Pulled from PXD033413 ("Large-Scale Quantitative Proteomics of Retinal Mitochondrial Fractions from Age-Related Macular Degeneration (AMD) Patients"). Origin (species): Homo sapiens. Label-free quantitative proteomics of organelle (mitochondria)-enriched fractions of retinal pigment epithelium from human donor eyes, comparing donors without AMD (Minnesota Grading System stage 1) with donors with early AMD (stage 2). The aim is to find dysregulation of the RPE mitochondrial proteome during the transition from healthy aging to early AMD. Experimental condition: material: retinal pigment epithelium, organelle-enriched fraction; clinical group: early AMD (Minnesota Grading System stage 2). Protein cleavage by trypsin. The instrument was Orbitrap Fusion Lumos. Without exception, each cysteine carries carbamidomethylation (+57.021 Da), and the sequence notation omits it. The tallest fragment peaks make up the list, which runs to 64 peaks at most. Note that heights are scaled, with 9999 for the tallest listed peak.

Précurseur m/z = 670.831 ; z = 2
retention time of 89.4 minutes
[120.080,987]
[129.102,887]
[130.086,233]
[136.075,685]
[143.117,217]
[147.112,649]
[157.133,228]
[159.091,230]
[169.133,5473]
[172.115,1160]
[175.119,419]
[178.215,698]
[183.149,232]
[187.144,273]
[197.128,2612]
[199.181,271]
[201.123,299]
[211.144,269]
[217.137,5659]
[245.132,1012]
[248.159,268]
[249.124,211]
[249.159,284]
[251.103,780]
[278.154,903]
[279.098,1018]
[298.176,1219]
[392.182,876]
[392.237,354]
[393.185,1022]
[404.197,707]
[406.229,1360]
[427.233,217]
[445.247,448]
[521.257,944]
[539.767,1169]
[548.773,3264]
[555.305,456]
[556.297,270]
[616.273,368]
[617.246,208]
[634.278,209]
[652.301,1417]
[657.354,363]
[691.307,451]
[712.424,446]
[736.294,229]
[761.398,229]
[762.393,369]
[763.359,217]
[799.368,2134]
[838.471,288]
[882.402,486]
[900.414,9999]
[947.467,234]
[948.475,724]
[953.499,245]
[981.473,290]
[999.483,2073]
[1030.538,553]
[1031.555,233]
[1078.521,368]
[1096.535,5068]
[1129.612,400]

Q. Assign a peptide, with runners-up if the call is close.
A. MLPVTFMDGTTK (confident, 99%)

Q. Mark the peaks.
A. 120.080 -> immonium F, 129.102 -> y1-H2O, 130.086 -> y1-NH3, 147.112 -> y1, 169.133 -> internal-PV-CO, 183.149 -> internal-LP-CO, 197.128 -> internal-PV, 201.123 -> internal-VT, 211.144 -> internal-LP, 217.137 -> a2, 245.132 -> b2, 248.159 -> y2, 249.124 -> internal-TF, 298.176 -> internal-PVT, 406.229 -> y4, 445.247 -> internal-PVTF, 521.257 -> y5, 539.767 -> y10-H2O^2, 548.773 -> y10^2, 652.301 -> y6, 799.368 -> y7, 882.402 -> y8-H2O, 900.414 -> y8, 981.473 -> y9-H2O, 999.483 -> y9, 1078.521 -> y10-H2O, 1096.535 -> y10